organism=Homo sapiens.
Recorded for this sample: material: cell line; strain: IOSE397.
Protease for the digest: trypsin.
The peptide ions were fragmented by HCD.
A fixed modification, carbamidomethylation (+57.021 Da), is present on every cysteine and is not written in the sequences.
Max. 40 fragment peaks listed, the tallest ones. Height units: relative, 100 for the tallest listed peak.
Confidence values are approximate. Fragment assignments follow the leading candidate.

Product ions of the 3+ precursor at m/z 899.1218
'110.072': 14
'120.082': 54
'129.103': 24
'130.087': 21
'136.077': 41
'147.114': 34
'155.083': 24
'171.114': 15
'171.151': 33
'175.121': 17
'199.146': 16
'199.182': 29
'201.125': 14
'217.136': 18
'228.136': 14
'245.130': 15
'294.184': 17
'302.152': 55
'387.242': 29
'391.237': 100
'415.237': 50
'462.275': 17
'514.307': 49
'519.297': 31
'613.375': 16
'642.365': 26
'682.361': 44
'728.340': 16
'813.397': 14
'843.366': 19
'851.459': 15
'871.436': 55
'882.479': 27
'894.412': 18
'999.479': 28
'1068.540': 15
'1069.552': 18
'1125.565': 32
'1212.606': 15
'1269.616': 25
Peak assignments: 147.11 = y1, 294.18 = y2, 391.24 = y3, 462.28 = y4, 519.30 = y5, 682.36 = y6, 882.48 = y8, 1068.54 = y10, 1125.57 = y11, 1212.61 = y12, 1269.62 = y13, 813.40 = y17(2+), 199.15 = b2, 613.38 = b6, 129.10 = y1-H2O, 130.09 = y1-NH3, 171.15 = a2, 155.08 = int PG, 201.13 = int SI, 217.14 = int PF-CO, 228.14 = int VQ, 245.13 = int PF, 302.15 = int PGF, 415.24 = int PGFI, 514.31 = int PGFIV, 642.37 = int PGFIVQ, 120.08 = F immonium, 136.08 = Y immonium, 1069.55 = y10 iso1
Peptide candidates:
1) VVPGFIVQGGDPTGTGSGGESIYGAPFK selected as M+1, favoured
2) VVPGFIVQ[+0.9840]GGDPTGTGSGGESIYGAPFK, outside chance
The 1 Da shift has two readings: isotope or deamidation.
Species: Homo sapiens
Precursor neutral mass: 2694.344 Da (M+1 peak)